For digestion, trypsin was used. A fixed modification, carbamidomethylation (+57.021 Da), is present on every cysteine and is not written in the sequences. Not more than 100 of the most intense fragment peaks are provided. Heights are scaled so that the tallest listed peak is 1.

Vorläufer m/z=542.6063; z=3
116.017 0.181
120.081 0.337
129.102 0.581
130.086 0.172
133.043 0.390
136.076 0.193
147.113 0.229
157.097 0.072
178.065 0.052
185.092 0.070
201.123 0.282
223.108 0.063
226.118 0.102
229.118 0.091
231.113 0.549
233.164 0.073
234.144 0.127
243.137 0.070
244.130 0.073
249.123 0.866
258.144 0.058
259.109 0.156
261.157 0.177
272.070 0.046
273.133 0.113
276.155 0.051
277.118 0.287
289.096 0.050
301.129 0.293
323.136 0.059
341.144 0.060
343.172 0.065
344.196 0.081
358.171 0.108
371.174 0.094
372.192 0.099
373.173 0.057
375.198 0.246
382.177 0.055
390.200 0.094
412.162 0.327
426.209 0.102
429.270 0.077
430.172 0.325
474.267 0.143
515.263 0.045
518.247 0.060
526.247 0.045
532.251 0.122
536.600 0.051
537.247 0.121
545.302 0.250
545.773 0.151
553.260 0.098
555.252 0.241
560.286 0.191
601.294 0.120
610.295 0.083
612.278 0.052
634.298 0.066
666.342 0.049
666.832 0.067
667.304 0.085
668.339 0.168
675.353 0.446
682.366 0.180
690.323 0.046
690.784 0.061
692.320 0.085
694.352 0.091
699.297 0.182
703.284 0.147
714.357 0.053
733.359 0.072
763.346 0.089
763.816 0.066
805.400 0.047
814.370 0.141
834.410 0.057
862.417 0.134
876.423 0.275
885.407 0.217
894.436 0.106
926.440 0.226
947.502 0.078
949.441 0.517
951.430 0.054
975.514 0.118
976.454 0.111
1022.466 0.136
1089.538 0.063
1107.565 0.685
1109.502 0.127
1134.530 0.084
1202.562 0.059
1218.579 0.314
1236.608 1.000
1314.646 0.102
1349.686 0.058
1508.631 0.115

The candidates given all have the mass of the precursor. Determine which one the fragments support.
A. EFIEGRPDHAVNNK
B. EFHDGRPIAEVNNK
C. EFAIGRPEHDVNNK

A
Matched b and y ions: 13 for A, 7 for B and 7 for C.

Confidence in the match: 99%
Explained peaks:
- 120.08: F immonium
- 129.10: y1-H2O
- 130.09: y1-NH3
- 147.11: y1
- 244.13: y2-NH3
- 249.12: a2
- 259.11: b2-H2O
- 261.16: y2
- 277.12: b2
- 343.17: internal EGR
- 358.17: y3-NH3
- 372.19: b3-H2O
- 375.20: y3
- 390.20: b3
- 426.21: internal GRPD
- 474.27: y4
- 532.25: b9-H2O++
- 536.60: precursor-H2O+++
- 545.30: y5
- 545.77: y10-NH3++
- 610.30: y11-NH3++
- 634.30: internal PDHAVN
- 666.34: y12-H2O++
- 666.83: y12-NH3++
- 675.35: y12++
- 682.37: y6
- 714.36: b6-H2O
- 876.42: y8-H2O
- 894.44: y8
- 926.44: b8-H2O
- 1089.54: y10-H2O
- 1107.57: y10
- 1134.53: b10-H2O
- 1218.58: y11-H2O
- 1236.61: y11
- 1349.69: y12
Likely also present: VECQSHAFNYNEK (3+), giving b2 229.12, y2 276.16, y4 553.26, y5 667.30, y6 814.37, y7 885.41, y8 1022.47, y9 1109.50